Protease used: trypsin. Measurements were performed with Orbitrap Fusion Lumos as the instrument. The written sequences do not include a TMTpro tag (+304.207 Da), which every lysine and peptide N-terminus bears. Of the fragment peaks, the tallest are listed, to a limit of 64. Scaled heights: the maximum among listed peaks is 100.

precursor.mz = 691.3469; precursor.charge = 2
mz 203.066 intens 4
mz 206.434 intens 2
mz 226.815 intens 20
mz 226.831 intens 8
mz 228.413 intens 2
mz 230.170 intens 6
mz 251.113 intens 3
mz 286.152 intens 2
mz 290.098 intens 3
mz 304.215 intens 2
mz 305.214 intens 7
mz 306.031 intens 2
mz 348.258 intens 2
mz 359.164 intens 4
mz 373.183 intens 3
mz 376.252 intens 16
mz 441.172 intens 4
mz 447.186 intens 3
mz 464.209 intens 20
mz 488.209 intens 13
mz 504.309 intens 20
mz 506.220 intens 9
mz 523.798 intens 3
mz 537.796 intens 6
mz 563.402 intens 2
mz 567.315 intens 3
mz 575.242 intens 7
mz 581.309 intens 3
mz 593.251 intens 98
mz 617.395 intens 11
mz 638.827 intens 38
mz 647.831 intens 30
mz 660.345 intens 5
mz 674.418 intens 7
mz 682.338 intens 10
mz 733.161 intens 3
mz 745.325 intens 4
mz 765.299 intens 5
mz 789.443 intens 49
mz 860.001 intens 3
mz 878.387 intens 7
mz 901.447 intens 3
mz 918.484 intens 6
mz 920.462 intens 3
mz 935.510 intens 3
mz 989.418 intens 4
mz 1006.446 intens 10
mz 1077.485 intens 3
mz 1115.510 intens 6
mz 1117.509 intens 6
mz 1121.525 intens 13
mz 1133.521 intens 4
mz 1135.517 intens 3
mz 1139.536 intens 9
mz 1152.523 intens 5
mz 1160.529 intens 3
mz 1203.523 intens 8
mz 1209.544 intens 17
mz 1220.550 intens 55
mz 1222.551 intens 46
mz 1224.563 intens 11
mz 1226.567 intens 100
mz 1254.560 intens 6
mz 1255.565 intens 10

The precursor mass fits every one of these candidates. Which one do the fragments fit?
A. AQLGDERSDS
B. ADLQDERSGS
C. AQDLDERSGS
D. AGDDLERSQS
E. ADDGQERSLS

A - AQLGDERSDS.

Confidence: secure
Fragment matches: 593.251 is y5, 789.443 is b5, 638.827 is b9^2, 504.309 is b2, 464.209 is y4, 376.252 is b1, 488.209 is DERS internal, 617.395 is b3, 682.338 is precursor-H2O^2, 1006.446 is y9, 674.418 is b4, 575.242 is y5-H2O, 878.387 is y8, 305.214 is cleaved tag, 918.484 is b6, 537.796 is b7^2, 765.299 is y7, 203.066 is y2-H2O, 989.418 is y9-NH3, 359.164 is RSD internal, 373.183 is ERS internal, 290.098 is y3-H2O, 581.309 is b8^2, 901.447 is b6-NH3, 447.186 is y4-NH3, 286.152 is ER internal, 348.258 is a1